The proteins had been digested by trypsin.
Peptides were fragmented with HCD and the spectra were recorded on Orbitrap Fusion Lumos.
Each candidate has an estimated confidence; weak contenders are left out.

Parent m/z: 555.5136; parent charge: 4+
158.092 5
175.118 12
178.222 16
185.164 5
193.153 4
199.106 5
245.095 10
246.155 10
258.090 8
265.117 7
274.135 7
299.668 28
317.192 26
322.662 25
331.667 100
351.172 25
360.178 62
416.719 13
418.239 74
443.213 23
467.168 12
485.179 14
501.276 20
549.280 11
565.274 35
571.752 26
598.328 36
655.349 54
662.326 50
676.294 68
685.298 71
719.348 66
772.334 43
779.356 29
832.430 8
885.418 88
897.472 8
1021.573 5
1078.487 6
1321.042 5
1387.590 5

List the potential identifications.
YEHRADLPC[Carbamidomethyl]GSTIGPM[Oxidation]TAAR 0.99

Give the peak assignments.
331.667 is y(6)++; 885.418 is b(7); 418.239 is y(4); 685.298 is b(12)-H2O++; 719.348 is y(7); 360.178 is y(7)++; 655.349 is y(7)-CH4SO; 662.326 is y(6); 772.334 is b(6); 598.328 is y(6)-CH4SO; 565.274 is y(5); 779.356 is b(14)++; 299.668 is y(6)-CH4SO++; 571.752 is b(9)++; 317.192 is y(3); 351.172 is y(7)-H2O++; 322.662 is y(6)-H2O++; 443.213 is b(7)++; 501.276 is y(5)-CH4SO; 416.719 is y(8)++; 175.118 is y(1); 246.155 is y(2); 245.095 is PM[Oxidation] internal; 832.430 is y(8); 258.090 is PC[Carbamidomethyl] internal; 265.117 is a(2); 274.135 is y(5)-H2O++; 1387.590 is b(12); 158.092 is y(1)-NH3

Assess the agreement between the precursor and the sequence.
By calculation the m/z is 555.5138, which means an error of -0.3 ppm.

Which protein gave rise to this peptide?
Probable M18 family aminopeptidase 2 (apeB, I7FLC6), residues 361 to 380.

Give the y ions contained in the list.
y1, y2, y3, y4, y5, y6, y7 and y8.